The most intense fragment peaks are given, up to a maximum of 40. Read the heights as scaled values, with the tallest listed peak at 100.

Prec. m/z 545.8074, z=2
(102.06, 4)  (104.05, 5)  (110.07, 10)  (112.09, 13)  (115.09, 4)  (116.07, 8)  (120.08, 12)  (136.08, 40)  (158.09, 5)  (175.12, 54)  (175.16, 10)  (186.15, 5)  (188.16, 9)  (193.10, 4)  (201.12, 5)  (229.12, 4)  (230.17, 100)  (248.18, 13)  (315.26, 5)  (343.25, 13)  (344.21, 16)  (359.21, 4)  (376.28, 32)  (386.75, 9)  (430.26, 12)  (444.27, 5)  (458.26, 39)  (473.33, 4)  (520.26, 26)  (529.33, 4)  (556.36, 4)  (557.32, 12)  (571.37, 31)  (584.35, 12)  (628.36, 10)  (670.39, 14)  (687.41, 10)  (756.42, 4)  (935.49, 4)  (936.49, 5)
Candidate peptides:
- [TMT6plex]-LLDVMDR (prob. 0.70)
Observed mass: 1089.600 Da
Peak assignments: y1+ 175.12, y4+ 520.26, b1+ 343.25, b3+ 571.37, y1-NH3+ 158.09, a1+ 315.26, immonium M 104.05, immonium R-NH3 112.09, cleaved tag 230.17

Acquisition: Sampled organism(s): Danio rerio. The sample: material: testis; time: 21 days exposure. Enzyme used for proteolysis: trypsin. Acquired on Q Exactive.